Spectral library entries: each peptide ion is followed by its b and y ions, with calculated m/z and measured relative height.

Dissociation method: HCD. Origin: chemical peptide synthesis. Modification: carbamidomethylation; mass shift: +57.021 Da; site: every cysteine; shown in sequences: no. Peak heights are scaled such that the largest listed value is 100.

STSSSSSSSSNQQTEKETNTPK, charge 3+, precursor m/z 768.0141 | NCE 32
(147.11 7.7%) <y(1)>;
(189.09 83.3%) <b(2)>;
(244.17 86.6%) <y(2)>;
(345.21 13.3%) <y(3)>;
(459.26 13.5%) <y(4)>;
(560.30 24.4%) <y(5)>;
(689.35 25.0%) <y(6)>;
(709.35 10.4%) <y(12)²⁺>;
(752.87 38.5%) <y(13)²⁺>;
(796.38 52.1%) <y(14)²⁺>;
(817.44 21.3%) <y(7)>;
(839.90 95.8%) <y(15)²⁺>;
(883.41 95.8%) <y(16)²⁺>;
(926.93 100.0%) <y(17)²⁺>;
(946.48 20.3%) <y(8)>;
(970.45 94.7%) <y(18)²⁺>;
(1013.96 56.1%) <y(19)²⁺>;
(1047.53 22.9%) <y(9)>;
(1057.48 99.0%) <y(20)²⁺>;
(1175.59 12.9%) <y(10)>

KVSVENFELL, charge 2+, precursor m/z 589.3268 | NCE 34
(132.10 87.5%) <y(1)>;
(228.17 6.7%) <b(2)>;
(245.19 95.4%) <y(2)>;
(272.16 1.9%) <b(5)²⁺>;
(315.20 5.4%) <b(3)>;
(329.18 4.5%) <b(6)²⁺>;
(374.23 1.1%) <y(3)>;
(402.72 7.8%) <b(7)²⁺>;
(414.27 17.5%) <b(4)>;
(467.24 4.4%) <b(8)²⁺>;
(543.31 18.1%) <b(5)>;
(657.36 50.2%) <b(6)>;
(804.43 50.4%) <b(7)>;
(933.47 100.0%) <b(8)>;
(1046.55 20.0%) <b(9)>

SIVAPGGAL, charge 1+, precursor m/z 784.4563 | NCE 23
(201.12 0.9%) <b(2)>;
(300.19 5.5%) <b(3)>;
(317.18 0.3%) <y(4)>;
(371.23 6.3%) <b(4)>;
(414.23 100.0%) <y(5)>;
(468.28 1.4%) <b(5)>;
(485.27 24.3%) <y(6)>;
(525.30 1.5%) <b(6)>;
(582.32 3.4%) <b(7)>;
(584.34 4.4%) <y(7)>;
(653.36 10.2%) <b(8)>

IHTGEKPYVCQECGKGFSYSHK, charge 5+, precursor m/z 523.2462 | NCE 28
(147.11 11.0%) <y(1)>;
(186.11 3.2%) <y(3)²⁺>;
(251.15 68.6%) <b(2)>;
(267.64 8.4%) <y(4)²⁺>;
(284.17 9.5%) <y(2)>;
(311.15 11.0%) <y(5)²⁺>;
(333.68 1.7%) <b(6)²⁺>;
(352.20 10.6%) <b(3)>;
(371.20 36.5%) <y(3)>;
(390.85 7.6%) <y(10)³⁺>;
(395.86 2.1%) <b(10)³⁺>;
(409.22 2.2%) <b(4)>;
(413.20 3.2%) <y(7)²⁺>;
(433.86 2.6%) <y(11)³⁺>;
(463.74 13.5%) <b(8)²⁺>;
(477.25 6.9%) <y(8)²⁺>;
(481.56 3.5%) <b(12)³⁺>;
(505.76 29.8%) <y(9)²⁺>;
(513.27 43.8%) <b(9)²⁺>;
(529.89 7.4%) <y(13)³⁺>;
(534.27 19.4%) <y(4)>;
(538.26 9.2%) <b(5)>;
(585.77 100.0%) <y(10)²⁺>;
(593.29 29.8%) <b(10)²⁺>;
(615.62 6.1%) <b(16)³⁺>;
(617.27 8.4%) <y(15)³⁺>;
(621.30 24.6%) <y(5)>;
(649.62 10.3%) <y(16)³⁺>;
(650.29 51.5%) <y(11)²⁺>;
(657.32 20.2%) <b(11)²⁺>;
(664.64 7.7%) <b(17)³⁺>;
(666.36 5.1%) <b(6)>;
(692.32 3.7%) <y(17)³⁺>;
(693.65 4.5%) <b(18)³⁺>;
(714.32 13.3%) <y(12)²⁺>;
(721.84 6.2%) <b(12)²⁺>;
(754.34 6.0%) <y(19)³⁺>;
(794.34 15.4%) <y(13)²⁺>;
(825.39 13.1%) <y(7)>;
(830.37 3.1%) <b(14)²⁺>;
(843.87 2.6%) <y(14)²⁺>;
(973.93 2.6%) <y(16)²⁺>

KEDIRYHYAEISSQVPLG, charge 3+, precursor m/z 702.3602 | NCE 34
(189.12 11.2%) <y(2)>;
(258.14 2.4%) <b(2)>;
(286.18 100.0%) <y(3)>;
(373.17 5.6%) <b(3)>;
(385.24 3.9%) <y(4)>;
(471.74 5.0%) <b(7)²⁺>;
(553.27 7.6%) <b(8)²⁺>;
(588.79 16.3%) <b(9)²⁺>;
(653.31 64.8%) <b(10)²⁺>;
(709.86 27.5%) <b(11)²⁺>;
(753.37 15.8%) <b(12)²⁺>;
(796.89 11.1%) <b(13)²⁺>;
(860.92 28.4%) <b(14)²⁺>;
(910.45 6.1%) <b(15)²⁺>;
(942.48 9.8%) <b(7)>;
(1105.54 5.0%) <b(8)>;
(1176.58 4.8%) <b(9)>;
(1305.62 4.8%) <b(10)>

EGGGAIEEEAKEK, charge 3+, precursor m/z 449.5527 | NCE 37
(147.11 20.7%) <y(1)>;
(187.07 4.0%) <b(2)>;
(238.15 6.9%) <y(4)²⁺>;
(276.16 35.7%) <y(2)>;
(301.11 1.3%) <b(4)>;
(302.67 2.3%) <y(5)²⁺>;
(367.19 3.4%) <y(6)²⁺>;
(404.25 45.0%) <y(3)>;
(431.71 20.0%) <y(7)²⁺>;
(475.29 71.7%) <y(4)>;
(485.24 1.2%) <b(6)>;
(488.25 26.3%) <y(8)²⁺>;
(523.77 6.2%) <y(9)²⁺>;
(552.28 4.2%) <y(10)²⁺>;
(580.79 1.2%) <y(11)²⁺>;
(604.33 50.6%) <y(5)>;
(733.37 80.5%) <y(6)>;
(862.42 100.0%) <y(7)>;
(975.50 9.9%) <y(8)>;
(1046.54 1.1%) <y(9)>;
(1071.50 0.7%) <b(11)>

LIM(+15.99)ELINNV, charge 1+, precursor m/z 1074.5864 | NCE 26
(227.18 1.5%) <b(2)>;
(232.13 2.1%) <y(2)>;
(346.17 3.1%) <y(3)>;
(374.21 15.0%) <b(3)>;
(459.26 3.8%) <y(4)>;
(503.25 80.2%) <b(4)>;
(572.34 4.7%) <y(5)>;
(616.34 100.0%) <b(5)>;
(729.42 46.4%) <b(6)>;
(843.46 13.0%) <b(7)>;
(848.42 4.5%) <y(7)>;
(957.51 13.0%) <b(8)>

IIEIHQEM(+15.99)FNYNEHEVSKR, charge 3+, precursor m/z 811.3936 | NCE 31
(175.12 57.9%) <y(1)>;
(227.18 68.8%) <b(2)>;
(356.22 100.0%) <b(3)>;
(378.21 16.6%) <y(6)²⁺>;
(390.25 16.3%) <y(3)>;
(489.31 30.8%) <y(4)>;
(581.29 14.9%) <y(9)²⁺>;
(606.36 14.0%) <b(5)>;
(618.36 56.1%) <y(5)>;
(755.42 46.7%) <y(6)>;
(785.36 11.5%) <y(12)²⁺>;
(849.88 30.1%) <y(13)²⁺>;
(863.46 13.2%) <b(7)>;
(884.46 38.2%) <y(7)>;
(913.91 43.8%) <y(14)²⁺>;
(982.44 80.2%) <y(15)²⁺>;
(998.50 47.0%) <y(8)>;
(1103.50 17.7%) <y(17)²⁺>

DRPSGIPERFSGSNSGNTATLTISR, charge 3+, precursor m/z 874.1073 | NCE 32
(175.12 40.1%) <y(1)>;
(272.14 47.5%) <b(2)>;
(504.76 13.7%) <b(9)²⁺>;
(626.33 26.9%) <b(6)>;
(690.41 10.2%) <y(6)>;
(761.45 15.7%) <y(7)>;
(852.42 12.8%) <b(8)>;
(884.95 19.8%) <y(17)²⁺>;
(930.44 10.0%) <b(18)²⁺>;
(965.95 8.8%) <b(19)²⁺>;
(998.00 30.0%) <y(19)²⁺>;
(1033.56 11.6%) <y(10)>;
(1054.54 10.0%) <y(20)²⁺>;
(1126.57 10.3%) <y(22)²⁺>;
(1175.09 100.0%) <y(23)²⁺>;
(1223.60 21.9%) <b(24)²⁺>

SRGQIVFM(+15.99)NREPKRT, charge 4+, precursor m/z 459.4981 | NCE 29
(120.07 0.2%) <y(1)>;
(215.11 3.4%) <b(4)²⁺>;
(244.14 1.3%) <b(2)>;
(251.16 10.1%) <y(4)²⁺>;
(271.66 2.8%) <b(5)²⁺>;
(276.17 0.8%) <y(2)>;
(301.16 1.4%) <b(3)>;
(321.19 1.4%) <b(6)²⁺>;
(349.85 0.3%) <y(8)³⁺>;
(393.73 0.6%) <y(6)²⁺>;
(398.87 5.0%) <y(9)³⁺>;
(404.26 1.5%) <y(3)>;
(429.22 46.3%) <b(4)>;
(431.90 4.3%) <y(10)³⁺>;
(450.75 4.2%) <y(7)²⁺>;
(469.59 1.0%) <y(11)³⁺>;
(501.31 3.7%) <y(4)>;
(512.28 0.2%) <y(12)³⁺>;
(524.27 12.4%) <y(8)²⁺>;
(542.30 46.6%) <b(5)>;
(583.32 0.2%) <y(14)³⁺>;
(597.81 100.0%) <y(9)²⁺>;
(603.31 0.7%) <b(10)²⁺>;
(641.37 5.2%) <b(6)>;
(647.34 32.8%) <y(10)²⁺>;
(667.84 4.2%) <b(11)²⁺>;
(703.88 2.5%) <y(11)²⁺>;
(788.44 0.5%) <b(7)>

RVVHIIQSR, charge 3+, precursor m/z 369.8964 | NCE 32
(175.12 57.3%) <y(1)>;
(246.66 20.7%) <b(4)²⁺>;
(256.18 8.4%) <b(2)>;
(262.15 11.4%) <y(2)>;
(355.25 67.7%) <b(3)>;
(377.22 2.3%) <y(6)²⁺>;
(390.21 48.8%) <y(3)>;
(476.29 1.7%) <y(8)²⁺>;
(492.30 100.0%) <b(4)>;
(503.29 88.9%) <y(4)>;
(605.39 6.6%) <b(5)>;
(616.38 29.2%) <y(5)>